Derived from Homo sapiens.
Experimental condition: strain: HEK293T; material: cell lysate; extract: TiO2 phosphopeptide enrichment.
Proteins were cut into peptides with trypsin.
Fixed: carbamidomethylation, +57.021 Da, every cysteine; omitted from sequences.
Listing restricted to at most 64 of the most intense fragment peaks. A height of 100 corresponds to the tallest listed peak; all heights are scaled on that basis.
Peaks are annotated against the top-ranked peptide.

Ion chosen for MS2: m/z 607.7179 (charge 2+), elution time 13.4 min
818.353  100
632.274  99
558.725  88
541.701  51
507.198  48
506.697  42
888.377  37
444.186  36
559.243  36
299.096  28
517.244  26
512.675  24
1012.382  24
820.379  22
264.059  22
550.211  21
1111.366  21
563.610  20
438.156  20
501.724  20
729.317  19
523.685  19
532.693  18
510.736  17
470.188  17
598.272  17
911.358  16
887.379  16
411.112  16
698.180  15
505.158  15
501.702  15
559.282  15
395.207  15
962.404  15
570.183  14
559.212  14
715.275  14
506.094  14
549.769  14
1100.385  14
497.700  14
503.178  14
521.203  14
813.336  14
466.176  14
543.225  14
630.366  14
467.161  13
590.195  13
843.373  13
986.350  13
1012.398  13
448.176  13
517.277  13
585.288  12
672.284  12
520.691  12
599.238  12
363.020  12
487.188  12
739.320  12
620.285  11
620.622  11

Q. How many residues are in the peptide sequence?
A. Residues: 9.

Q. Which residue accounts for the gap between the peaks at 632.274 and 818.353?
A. Spacing 186.079 -> tryptophan (W), residue mass 186.079.

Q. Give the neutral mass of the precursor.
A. With 1.00728 as the proton mass, (m/z − 1.00728) × 2 = 1213.421 Da.

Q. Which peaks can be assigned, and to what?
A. 818.35: y6; 632.27: y5; 558.73: p-H3PO4++; 444.19: y7-H3PO4++; 299.10: b3-H3PO4; 517.24: y4; 887.38: y7-H3PO4; 698.18: b5; 501.70: y8-H3PO4++; 1100.39: y8

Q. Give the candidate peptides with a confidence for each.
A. NDS[Phospho]WDNNNR 99%

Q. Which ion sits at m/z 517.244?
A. The peak at m/z 517.244 comes from y4, that is, the last 4 residues (NNNR), charge 1+.

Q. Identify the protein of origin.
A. Trinucleotide repeat-containing gene 6B protein (TNRC6B, Q9UPQ9), residues 470 to 478.

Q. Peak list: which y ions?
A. y4, y5, y6 and y8.